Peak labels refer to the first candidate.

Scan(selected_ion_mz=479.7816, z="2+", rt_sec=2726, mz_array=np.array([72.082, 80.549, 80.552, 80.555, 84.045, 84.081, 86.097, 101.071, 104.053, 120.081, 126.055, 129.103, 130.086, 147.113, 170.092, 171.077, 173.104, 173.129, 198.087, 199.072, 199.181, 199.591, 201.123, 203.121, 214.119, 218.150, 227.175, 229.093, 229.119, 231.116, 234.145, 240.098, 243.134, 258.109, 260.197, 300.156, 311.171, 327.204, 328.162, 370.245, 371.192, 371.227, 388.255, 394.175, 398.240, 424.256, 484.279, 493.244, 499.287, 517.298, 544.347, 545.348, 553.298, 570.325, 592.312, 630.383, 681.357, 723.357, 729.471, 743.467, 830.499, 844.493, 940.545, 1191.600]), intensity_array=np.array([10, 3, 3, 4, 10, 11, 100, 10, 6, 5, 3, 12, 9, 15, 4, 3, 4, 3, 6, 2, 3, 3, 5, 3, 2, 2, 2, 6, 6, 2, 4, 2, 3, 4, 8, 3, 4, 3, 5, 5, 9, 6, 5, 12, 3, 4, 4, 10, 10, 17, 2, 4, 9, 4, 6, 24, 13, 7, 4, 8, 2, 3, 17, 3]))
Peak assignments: {"imm E-H2O": 84.045, "imm K-NH3": 84.081, "imm L/I": 86.097, "a1": 101.071, "y1-H2O": 129.103, "y1-NH3": 130.086, "y1": 147.113, "int SL-CO": 173.129, "b2-H2O": 198.087, "b2-NH3": 199.072, "int LL-CO": 199.181, "int SL": 201.123, "int LL": 227.175, "int EQ-H2O": 240.098, "int LE": 243.134, "int EQ": 258.109, "y2": 260.197, "b3-H2O": 311.171, "y3-H2O": 370.245, "int LEQ": 371.192, "y3-NH3": 371.227, "y3": 388.255, "b4-H2O": 424.256, "int LLEQ": 484.279, "y4-H2O": 499.287, "y4": 517.298, "b5-H2O": 553.298, "y5": 630.383, "b6-H2O": 681.357, "y6": 743.467, "y7": 830.499}
ID: QSLLEQLK (prob. 99%)
Calculated monoisotopic mass: 957.5495 Da
Error: -0.9 ppm
Bonds covered: 7 of 7
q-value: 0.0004
From protein: Uncharacterized protein (FUT82_10905, A0A0B7GVF9)
Residues whose order the peaks leave open: none
Apparently also in the isolation window: NNVANSLMVVC[+57.0215]SK [z=3] - b2 229.093, y2 234.145, b3 328.162, y3 394.175, y4 493.244, y5 592.312, y6 723.357

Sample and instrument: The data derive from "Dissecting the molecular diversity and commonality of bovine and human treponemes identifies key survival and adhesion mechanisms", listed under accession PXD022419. Conditions of this sample: organism: Treponema phagedenis; material: cell pellet. Proteolysis was carried out with trypsin. For these measurements the instrument was Q Exactive.